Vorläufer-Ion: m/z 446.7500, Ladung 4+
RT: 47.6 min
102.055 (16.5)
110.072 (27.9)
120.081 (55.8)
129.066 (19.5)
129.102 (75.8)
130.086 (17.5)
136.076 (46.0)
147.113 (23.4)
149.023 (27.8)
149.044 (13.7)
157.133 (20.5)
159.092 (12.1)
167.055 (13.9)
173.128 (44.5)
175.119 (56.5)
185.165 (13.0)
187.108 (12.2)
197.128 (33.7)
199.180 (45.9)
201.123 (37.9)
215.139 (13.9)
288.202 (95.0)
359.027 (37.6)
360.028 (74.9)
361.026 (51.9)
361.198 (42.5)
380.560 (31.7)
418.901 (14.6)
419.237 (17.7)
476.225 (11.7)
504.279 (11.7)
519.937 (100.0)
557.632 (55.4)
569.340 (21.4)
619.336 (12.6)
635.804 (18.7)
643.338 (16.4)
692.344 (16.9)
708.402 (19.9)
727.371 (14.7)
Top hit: LLSSEDRARLPEELR
Reliability: more likely than not
Measured neutral mass: 1782.971 Da
Matched peaks: 102.055 Imm-E; 175.119 y1; 199.180 a2; 288.202 y2; 380.560 y9^3+; 418.901 y10^3+; 419.237 y10^3+ isotope; 519.937 y13^3+; 557.632 y14^3+; 619.336 y10-NH3^2+; 643.338 y5; 727.371 y12-NH3^2+

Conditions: In terms of species, the sample is from Homo sapiens. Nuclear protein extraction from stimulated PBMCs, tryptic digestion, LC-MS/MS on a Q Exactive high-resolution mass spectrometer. Sample details: material: peripheral blood mononuclear cells; treatment: inflammatory stimulation; extract: nuclear proteins; method: Q Exactive LC-MS/MS. The proteins underwent trypsin digestion. These are HCD spectra.